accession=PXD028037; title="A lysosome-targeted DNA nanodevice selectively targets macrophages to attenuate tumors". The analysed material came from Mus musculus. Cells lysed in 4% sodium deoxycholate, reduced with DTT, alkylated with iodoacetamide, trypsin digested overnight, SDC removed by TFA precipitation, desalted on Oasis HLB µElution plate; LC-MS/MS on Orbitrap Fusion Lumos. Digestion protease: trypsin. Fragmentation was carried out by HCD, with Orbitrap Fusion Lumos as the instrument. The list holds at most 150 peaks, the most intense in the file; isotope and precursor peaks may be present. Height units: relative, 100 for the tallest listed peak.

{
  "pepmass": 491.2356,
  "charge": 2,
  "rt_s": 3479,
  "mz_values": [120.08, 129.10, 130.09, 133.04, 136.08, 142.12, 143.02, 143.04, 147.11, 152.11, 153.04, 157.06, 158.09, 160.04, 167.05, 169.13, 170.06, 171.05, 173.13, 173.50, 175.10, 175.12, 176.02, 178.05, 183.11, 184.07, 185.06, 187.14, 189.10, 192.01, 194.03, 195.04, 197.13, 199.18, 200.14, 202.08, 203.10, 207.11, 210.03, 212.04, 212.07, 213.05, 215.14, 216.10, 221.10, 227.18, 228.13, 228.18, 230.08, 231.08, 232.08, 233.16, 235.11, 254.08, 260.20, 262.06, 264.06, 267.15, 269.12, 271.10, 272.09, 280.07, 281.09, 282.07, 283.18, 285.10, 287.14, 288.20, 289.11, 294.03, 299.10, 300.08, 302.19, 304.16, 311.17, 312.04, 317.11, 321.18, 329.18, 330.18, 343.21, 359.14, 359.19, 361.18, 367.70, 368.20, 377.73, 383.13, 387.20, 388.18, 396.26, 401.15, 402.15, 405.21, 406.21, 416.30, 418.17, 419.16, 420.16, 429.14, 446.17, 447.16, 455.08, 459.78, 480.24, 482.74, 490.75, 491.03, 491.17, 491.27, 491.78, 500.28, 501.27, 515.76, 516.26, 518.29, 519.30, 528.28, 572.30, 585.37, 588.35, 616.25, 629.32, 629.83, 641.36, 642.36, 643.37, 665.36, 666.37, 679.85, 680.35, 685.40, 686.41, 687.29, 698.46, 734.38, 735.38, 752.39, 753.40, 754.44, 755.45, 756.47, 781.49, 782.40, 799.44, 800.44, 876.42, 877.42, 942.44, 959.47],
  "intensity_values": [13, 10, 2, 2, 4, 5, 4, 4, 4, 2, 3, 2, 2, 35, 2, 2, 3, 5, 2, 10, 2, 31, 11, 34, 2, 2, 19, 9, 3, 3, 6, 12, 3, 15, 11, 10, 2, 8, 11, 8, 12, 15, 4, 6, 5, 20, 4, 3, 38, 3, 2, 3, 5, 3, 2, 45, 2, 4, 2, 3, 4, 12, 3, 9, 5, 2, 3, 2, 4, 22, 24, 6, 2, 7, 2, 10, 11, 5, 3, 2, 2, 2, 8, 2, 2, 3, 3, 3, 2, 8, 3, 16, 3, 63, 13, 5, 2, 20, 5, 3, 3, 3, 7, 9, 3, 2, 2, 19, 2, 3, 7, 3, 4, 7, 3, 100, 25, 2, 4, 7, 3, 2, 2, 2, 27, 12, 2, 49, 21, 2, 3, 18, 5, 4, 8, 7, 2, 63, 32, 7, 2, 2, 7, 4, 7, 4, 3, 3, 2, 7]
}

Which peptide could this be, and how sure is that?
1. DNSFITER	0.99

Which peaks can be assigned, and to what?
518.29 y4 | 405.21 y3 | 752.39 y6 | 665.36 y5 | 230.08 b2 | 753.40 y6 isotope | 175.12 y1 | 519.30 y4 isotope | 299.10 b3-H2O | 666.37 y5 isotope | 213.05 b2-NH3 | 120.08 imm. F | 406.21 y3 isotope | 212.07 b2-H2O | 317.11 b3 | 202.08 a2 | 388.18 y3-NH3 | 207.11 int SF-CO | 734.38 y6-H2O | 304.16 y2 | 300.08 b3-NH3 | 235.11 int SF | 501.27 y4-NH3 | 289.11 a3 | 500.28 y4-H2O | 287.14 y2-NH3 | 446.17 b4-H2O | 231.08 b2 isotope | 735.38 y6-H2O isotope | 158.09 y1-NH3 | 387.20 y3-H2O | 367.70 y6-H2O 2+
Probably mixed in: LTNIAC[+57.0215]NPGDKLR/3 at m/z 491.26, with 215.14 b2 | 329.18 b3 | 416.30 y3 | 588.35 y5 | 685.40 y6 | 799.44 y7 | 959.47 y8